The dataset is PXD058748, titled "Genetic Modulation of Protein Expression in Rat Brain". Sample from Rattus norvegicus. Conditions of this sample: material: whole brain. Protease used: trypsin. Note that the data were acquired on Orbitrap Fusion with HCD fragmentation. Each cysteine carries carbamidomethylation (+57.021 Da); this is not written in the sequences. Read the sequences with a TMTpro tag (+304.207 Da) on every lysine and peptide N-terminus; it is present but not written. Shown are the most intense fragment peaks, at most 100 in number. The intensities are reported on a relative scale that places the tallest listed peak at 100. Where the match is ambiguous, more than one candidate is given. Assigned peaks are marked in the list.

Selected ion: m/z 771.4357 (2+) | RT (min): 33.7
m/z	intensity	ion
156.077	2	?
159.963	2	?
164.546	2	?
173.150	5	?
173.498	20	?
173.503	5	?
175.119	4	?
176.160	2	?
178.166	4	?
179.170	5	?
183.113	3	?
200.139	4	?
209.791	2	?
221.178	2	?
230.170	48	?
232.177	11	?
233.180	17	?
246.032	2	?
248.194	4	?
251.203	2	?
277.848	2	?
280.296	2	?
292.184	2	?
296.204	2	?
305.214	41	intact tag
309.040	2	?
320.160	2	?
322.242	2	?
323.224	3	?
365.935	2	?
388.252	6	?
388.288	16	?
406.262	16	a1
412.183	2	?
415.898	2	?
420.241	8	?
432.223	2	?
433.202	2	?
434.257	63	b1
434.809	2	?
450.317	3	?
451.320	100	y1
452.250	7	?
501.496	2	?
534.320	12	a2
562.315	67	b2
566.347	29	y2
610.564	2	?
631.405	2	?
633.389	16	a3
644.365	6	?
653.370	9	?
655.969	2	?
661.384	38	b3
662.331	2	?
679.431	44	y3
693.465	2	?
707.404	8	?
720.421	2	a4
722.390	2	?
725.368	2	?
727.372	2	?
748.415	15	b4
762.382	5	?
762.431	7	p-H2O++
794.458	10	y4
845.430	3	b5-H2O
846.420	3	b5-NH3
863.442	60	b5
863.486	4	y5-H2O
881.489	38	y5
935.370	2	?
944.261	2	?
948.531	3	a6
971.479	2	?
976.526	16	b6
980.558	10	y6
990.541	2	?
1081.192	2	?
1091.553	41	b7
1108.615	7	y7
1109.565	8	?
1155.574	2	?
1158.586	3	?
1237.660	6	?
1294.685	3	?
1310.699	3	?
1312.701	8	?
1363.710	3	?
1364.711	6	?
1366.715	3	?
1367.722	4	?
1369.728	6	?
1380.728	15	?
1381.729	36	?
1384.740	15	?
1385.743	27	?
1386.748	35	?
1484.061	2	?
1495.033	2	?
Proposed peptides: {"EQVSDLDK": 0.99}
PTMs: only the fixed ones; Molecular formula: C54[13C]14H114N12[15N]4O23; Calculated mass: 1540.8594 Da; Precursor mass error: -1.6 ppm; Explained intensity: 59%; Backbone bonds with an ion: 7 of 7; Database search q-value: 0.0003; Protein match: Melanoma inhibitory activity protein 2 (Mia2, A0A8I5ZSK4); Protein positions: 838-845; Precursor neutral mass: 1540.857 Da; Order taken from the database: none